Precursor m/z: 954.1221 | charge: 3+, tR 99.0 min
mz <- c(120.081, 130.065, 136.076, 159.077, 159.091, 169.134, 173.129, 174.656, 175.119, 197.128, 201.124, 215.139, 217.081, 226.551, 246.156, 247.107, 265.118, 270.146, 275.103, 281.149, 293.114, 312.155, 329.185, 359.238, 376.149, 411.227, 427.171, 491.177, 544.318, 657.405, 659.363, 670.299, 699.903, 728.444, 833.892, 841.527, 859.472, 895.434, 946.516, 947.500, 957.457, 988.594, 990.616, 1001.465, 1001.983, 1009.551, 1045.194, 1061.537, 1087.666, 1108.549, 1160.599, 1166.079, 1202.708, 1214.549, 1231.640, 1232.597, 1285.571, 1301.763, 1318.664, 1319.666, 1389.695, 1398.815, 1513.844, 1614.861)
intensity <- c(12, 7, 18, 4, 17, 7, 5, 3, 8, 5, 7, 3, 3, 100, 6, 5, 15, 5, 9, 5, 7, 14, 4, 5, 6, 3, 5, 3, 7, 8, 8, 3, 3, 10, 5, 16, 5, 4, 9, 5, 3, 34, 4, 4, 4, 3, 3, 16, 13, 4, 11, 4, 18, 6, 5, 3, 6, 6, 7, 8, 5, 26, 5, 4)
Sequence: LSNTDNTLFADAWASAVDSSIWNLAR with a sodium ion in place of a proton (+21.982 Da); the site is not settled (probable)
Source protein: alpha-1,2-Mannosidase (FOMPIDRAFT_59833, S8E667)
Location: 238-263
Ion assignments:
120.081 → imm. F
159.091 → imm. W
173.129 → a2
175.119 → y1
201.124 → b2
246.156 → y2
359.238 → y3
659.363 → y5
859.472 → y7
946.516 → y8
1001.465 → y18^2+
1061.537 → y9
1108.549 → y20^2+
1160.599 → y10
1214.549 → b11
1231.640 → y11
1285.571 → b12
1318.664 → y12
1319.666 → y12 iso1
1389.695 → y13

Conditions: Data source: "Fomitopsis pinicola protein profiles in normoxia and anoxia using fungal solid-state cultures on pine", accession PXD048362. Species of origin: Fomitopsis pinicola. Digestion protease: trypsin. Note that the instrument was Orbitrap Exploris 480.